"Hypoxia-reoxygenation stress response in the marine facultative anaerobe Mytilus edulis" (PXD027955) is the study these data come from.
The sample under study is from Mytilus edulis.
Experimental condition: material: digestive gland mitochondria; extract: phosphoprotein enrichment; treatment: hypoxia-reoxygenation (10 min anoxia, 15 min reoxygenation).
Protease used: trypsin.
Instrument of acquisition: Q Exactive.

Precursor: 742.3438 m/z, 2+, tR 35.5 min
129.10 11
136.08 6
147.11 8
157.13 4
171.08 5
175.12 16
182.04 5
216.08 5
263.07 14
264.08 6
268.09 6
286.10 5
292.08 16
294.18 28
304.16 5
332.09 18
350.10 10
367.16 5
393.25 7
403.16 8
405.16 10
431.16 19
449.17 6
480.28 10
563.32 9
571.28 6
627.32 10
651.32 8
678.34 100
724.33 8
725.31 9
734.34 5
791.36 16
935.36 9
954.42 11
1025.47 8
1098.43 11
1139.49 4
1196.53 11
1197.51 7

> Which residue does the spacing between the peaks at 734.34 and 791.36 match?
Measured gap 57.02 versus residue mass 57.02: a match to glycine (G).

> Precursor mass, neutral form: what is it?
From (m/z − 1.00728) × 2 we get 1482.673 Da.

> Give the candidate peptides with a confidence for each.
{"STVGNAYGYHQMR": 0.99}

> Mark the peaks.
136.08  immonium Y
171.08  b2-18
175.12  y1
571.28  y4
734.34  y5
791.36  y6
954.42  y7
1025.47  y8
1139.49  y9
1196.53  y10

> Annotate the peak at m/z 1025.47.
m/z 1025.47, ion y8, the last 8 residues (AYGYHQMR), charge 1+.